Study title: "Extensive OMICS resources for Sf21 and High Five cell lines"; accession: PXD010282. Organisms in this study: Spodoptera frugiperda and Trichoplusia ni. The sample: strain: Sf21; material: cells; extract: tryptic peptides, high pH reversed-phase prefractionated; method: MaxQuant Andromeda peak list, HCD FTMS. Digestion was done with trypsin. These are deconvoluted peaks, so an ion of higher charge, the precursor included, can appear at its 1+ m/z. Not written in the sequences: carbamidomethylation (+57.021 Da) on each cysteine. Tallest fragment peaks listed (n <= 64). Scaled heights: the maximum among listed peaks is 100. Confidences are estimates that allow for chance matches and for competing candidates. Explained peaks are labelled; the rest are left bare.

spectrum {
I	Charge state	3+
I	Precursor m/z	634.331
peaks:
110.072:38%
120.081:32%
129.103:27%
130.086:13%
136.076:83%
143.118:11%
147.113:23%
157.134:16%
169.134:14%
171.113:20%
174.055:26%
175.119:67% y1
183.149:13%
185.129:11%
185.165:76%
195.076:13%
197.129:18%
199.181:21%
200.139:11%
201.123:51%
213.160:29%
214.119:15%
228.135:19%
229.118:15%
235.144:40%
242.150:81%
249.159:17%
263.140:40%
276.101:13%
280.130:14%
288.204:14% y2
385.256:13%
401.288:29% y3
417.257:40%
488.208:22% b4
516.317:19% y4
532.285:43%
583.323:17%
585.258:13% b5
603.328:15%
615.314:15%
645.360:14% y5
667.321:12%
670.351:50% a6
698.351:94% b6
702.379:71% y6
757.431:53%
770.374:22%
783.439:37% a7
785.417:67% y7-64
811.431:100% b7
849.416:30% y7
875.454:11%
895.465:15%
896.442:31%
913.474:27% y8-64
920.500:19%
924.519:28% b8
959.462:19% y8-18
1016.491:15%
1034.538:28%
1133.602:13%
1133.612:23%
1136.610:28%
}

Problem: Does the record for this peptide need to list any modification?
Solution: Yes, it is modified: oxidation on M10.

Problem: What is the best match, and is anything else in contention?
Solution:
* DTRDPILLQM(+15.99)GEDILR	99%

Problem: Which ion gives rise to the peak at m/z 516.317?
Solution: The ion at m/z 516.317 is y4, corresponding to the last 4 residues (DILR), charge 1+.

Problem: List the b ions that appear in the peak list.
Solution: b4, b5, b6, b7 and b8.

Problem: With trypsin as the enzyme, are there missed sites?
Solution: After R3; 1 in total.